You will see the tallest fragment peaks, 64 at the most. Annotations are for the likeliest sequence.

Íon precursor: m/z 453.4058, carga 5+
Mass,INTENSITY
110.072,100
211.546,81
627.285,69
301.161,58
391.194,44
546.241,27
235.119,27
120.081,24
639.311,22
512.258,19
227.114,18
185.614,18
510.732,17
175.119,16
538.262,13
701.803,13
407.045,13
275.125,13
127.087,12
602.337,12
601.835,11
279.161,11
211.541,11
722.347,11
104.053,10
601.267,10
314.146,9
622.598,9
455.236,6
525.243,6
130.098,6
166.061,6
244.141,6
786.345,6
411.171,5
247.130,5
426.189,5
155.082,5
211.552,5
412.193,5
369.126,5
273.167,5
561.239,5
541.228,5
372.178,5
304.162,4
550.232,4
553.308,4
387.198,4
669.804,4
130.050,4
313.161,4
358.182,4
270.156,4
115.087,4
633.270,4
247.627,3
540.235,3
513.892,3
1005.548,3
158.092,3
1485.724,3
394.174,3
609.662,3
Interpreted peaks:
110.072  Imm-H
627.285  b(7)
301.161  b(3)
391.194  y(3)
546.241  y(13) 3+
235.119  internal PH
120.081  Imm-F
639.311  y(5)
512.258  b(6)
227.114  b(2)-NH3
510.732  y(8) 2+
175.119  y(1)
538.262  y(4)
701.803  y(11) 2+
275.125  internal HH
127.087  internal GP-CO
722.347  y(6)-CH4SO
104.053  Imm-M
314.146  b(7) 2+
622.598  y(16) 3+
455.236  b(5)
244.141  b(2)
786.345  y(6)
247.130  internal HH-CO
155.082  internal GP
273.167  a(3)
561.239  internal PGGDPH
372.178  internal PHH
304.162  y(2)
669.804  y(11)-CH4SO 2+
633.270  y(10) 2+
247.627  b(6)-H2O 2+
513.892  y(12) 3+
158.092  y(1)-NH3
Suggested sequence: SRGPGGDPHHMNPHM(+15.99)TFSER (99%)
Calculated mass: 2261.9807 Da
Explained intensity: 69%
Cleavages seen: 16 of 19
Measured neutral mass: 2261.993 Da
Stretches of unproven order: S1-R2, M11-N12, P13-H14

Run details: Taxonomy: Homo sapiens. Conditions of this sample: strain: U2OS; material: cells; extract: SUMO-modified peptides enriched; method: Q Exactive HF, fractionated; fraction: fraction 4. The protease here was trypsin. Which fragmentation method? HCD.